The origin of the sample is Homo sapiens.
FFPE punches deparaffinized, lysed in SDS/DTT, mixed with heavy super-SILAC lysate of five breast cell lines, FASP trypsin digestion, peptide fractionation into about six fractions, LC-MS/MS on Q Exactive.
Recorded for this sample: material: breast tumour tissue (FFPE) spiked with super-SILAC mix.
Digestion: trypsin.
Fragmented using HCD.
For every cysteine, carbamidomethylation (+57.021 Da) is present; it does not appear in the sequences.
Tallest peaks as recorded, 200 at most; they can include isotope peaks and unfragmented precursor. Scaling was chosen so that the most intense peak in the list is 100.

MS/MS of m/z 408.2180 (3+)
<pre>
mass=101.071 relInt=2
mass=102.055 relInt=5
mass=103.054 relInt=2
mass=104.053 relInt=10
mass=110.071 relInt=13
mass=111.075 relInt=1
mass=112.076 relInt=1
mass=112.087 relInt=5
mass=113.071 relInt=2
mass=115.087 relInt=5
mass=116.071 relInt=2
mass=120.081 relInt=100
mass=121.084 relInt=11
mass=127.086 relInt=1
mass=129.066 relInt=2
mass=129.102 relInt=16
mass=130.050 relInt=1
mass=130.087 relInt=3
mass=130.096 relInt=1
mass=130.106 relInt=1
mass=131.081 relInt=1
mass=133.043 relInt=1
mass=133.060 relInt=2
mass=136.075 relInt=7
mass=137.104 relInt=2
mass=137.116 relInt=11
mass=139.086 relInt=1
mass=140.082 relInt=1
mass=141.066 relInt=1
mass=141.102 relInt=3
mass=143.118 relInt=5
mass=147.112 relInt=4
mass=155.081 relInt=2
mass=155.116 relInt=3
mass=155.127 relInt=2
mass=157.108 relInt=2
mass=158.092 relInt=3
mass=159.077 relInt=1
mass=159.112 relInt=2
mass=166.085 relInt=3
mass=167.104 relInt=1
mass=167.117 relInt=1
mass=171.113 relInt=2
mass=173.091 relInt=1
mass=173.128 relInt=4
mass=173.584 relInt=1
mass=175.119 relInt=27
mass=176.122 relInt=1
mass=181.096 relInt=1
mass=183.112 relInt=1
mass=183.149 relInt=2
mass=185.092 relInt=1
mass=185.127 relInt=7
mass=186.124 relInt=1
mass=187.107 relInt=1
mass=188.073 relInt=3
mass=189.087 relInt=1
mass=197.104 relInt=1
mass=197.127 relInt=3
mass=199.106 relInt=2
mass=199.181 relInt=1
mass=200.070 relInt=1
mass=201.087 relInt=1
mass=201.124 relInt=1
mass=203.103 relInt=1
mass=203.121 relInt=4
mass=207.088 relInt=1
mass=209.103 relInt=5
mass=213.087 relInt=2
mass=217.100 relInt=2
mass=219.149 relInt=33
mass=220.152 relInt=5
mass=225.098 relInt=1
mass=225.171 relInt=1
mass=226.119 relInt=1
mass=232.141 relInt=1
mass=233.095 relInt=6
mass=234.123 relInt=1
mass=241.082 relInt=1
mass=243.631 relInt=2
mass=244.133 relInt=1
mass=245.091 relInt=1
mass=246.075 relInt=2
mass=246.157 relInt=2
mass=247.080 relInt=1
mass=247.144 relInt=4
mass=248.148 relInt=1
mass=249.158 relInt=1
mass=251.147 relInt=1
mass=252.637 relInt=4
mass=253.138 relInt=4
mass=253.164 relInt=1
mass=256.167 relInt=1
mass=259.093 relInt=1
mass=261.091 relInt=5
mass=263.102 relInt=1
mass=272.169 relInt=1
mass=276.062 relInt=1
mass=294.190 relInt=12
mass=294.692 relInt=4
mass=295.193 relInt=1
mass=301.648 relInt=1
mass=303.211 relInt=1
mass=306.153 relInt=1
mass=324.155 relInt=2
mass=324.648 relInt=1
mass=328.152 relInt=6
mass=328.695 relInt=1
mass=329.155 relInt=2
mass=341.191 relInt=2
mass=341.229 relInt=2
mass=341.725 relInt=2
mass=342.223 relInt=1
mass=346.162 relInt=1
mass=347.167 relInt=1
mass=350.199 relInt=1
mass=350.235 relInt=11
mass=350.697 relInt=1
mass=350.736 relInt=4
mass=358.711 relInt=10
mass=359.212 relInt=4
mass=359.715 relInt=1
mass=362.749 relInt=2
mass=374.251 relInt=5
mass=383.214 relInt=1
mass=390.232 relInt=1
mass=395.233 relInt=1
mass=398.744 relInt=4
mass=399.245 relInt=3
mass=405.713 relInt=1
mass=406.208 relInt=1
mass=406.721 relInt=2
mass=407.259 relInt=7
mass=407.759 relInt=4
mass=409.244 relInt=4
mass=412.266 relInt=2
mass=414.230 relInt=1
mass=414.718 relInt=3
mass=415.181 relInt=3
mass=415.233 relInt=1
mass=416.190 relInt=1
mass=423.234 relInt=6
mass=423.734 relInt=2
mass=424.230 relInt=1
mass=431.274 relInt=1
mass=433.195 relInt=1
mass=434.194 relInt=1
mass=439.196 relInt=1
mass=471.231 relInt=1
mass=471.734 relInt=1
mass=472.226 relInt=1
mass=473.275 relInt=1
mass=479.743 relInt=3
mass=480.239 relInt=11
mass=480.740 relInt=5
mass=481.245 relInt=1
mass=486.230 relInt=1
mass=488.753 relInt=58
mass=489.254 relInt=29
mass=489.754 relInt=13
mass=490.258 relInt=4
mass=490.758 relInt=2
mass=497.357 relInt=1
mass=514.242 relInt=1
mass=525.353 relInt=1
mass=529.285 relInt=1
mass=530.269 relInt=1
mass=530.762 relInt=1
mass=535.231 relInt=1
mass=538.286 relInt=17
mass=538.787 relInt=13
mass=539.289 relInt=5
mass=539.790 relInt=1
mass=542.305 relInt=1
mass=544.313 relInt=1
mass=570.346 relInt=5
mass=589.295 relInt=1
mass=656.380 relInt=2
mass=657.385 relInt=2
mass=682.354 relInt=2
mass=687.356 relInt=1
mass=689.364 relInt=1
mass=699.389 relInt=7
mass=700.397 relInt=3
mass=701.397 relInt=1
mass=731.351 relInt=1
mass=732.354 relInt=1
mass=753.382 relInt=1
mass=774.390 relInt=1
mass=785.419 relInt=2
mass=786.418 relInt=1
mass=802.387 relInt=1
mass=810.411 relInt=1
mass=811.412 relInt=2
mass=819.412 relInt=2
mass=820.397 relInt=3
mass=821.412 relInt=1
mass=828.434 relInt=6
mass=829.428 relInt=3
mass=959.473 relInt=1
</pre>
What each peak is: 175.119 y1, 246.157 y2, 374.251 y3, 294.190 y5^2, 358.711 y6^2, 423.234 y7^2, 488.753 y8^2, 538.286 y9^2, 247.144 b2, 157.108 y1-H2O, 158.092 y1-NH3, 570.346 y5-NH3, 699.389 y6-NH3, 350.199 y6-NH3^2, 828.434 y7-NH3, 414.230 y7-H2O^2, 414.718 y7-NH3^2, 479.743 y8-H2O^2, 529.285 y9-H2O^2, 416.190 b7-H2O^2, 959.473 b8-H2O, 480.239 b8-H2O^2, 219.149 a2, 233.095 int. ME-CO, 241.082 int. EE-H2O, 259.093 int. EE, 261.091 int. ME, 342.223 int. GRK, 102.055 immonium E, 104.053 immonium M, 112.087 immonium R-NH3, 120.081 immonium F, 121.084 immonium F isotope, 176.122 y1 isotope, 220.152 a2 isotope, 248.148 b2 isotope, 294.692 y5^2 isotope, 295.193 y5^2 2nd isotope, 350.697 y6-NH3^2 isotope, 359.212 y6^2 isotope, 359.715 y6^2 2nd isotope, 423.734 y7^2 isotope, 480.740 b8-H2O^2 isotope, 481.245 b8-H2O^2 2nd isotope, 489.254 y8^2 isotope, 489.754 y8^2 2nd isotope, 490.258 y8^2 3rd isotope, 538.787 y9^2 isotope, 539.289 y9^2 2nd isotope, 539.790 y9^2 3rd isotope, 700.397 y6-NH3 isotope, 701.397 y6-NH3 2nd isotope
Proposed peptide: FVMEEGRKAR
Confidence in the match: 0.99
Modified residues: none | Elemental formula: C52H87N17O15S | Theoretical neutral mass: 1221.6288 Da | Matched intensity: 61% | Cleavages seen: 8 of 9 | Protein: Fructose-1,6-bisphosphatase 1 (FBP1, P09467) | Protein positions: 17-26 | Stretches of unproven order: G6-R7